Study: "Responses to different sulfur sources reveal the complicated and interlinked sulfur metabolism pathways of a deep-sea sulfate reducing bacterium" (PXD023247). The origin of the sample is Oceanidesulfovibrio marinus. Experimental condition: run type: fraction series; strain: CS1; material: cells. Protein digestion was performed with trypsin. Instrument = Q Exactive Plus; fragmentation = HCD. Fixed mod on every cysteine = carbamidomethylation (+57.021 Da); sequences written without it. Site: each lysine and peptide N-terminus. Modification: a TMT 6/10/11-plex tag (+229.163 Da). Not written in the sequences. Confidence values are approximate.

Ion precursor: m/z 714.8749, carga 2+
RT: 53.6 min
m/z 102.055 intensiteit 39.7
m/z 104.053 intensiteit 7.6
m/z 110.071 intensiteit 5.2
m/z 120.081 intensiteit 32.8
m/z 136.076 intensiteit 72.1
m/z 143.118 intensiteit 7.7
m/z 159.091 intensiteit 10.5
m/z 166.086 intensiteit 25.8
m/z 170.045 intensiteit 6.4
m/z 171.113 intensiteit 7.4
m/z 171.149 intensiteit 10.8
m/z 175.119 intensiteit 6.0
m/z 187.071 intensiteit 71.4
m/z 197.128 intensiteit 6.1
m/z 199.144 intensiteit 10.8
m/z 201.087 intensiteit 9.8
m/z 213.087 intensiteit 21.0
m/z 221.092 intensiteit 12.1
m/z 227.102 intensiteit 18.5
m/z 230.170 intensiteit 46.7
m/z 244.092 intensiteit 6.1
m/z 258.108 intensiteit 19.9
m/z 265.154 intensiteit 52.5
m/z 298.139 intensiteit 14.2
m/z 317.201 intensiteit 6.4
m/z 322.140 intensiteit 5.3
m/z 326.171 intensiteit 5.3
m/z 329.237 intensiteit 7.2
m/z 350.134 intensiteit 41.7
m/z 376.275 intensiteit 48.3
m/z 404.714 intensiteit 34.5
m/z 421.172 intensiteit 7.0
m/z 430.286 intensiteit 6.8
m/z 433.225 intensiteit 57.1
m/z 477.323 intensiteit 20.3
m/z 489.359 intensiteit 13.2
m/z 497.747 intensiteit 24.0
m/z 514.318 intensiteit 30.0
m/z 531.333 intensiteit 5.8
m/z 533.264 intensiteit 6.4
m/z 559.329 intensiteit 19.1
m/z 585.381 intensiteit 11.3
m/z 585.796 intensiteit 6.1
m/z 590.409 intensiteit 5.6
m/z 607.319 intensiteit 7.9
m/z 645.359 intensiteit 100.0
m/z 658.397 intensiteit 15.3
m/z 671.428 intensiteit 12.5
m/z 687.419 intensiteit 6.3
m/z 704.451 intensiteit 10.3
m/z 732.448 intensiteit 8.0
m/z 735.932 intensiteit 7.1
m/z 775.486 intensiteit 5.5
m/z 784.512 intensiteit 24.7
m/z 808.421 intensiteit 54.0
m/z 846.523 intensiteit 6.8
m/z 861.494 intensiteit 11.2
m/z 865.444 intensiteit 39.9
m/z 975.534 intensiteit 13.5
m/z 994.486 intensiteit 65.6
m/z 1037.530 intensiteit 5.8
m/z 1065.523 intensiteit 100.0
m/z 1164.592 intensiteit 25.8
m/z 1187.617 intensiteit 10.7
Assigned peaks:
ion	m/z
y1 +F	166.086
y2 +V	265.154
b3 +NGL	514.318
b4 +M	645.359
b5 +Y	808.421
b6 +G	865.444
b7 +E	994.486
b8 +A	1065.523
b9 +V	1164.592
a8	1037.530
GL-CO internal	143.118
GL internal	171.113
VV-CO internal	171.149
GE internal	187.071
VV internal	199.144
EA internal	201.087
YG internal	221.092
GEA internal	258.108
YGE internal	350.134
YGEA internal	421.172
E immonium	102.055
M immonium	104.053
F immonium	120.081
Y immonium	136.076
tag ion	230.170
Best hit: NGLMYGEAVVF [confident]
Modified residues: only the fixed ones
Chemical formula: C63[13C]4H102N13[15N]O18S
Theoretical neutral mass: 1427.7322 Da
Backbone bonds with an ion: 8 of 10
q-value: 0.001
Termini: one end was not made by the enzyme
Residues whose order the peaks leave open: N1-L3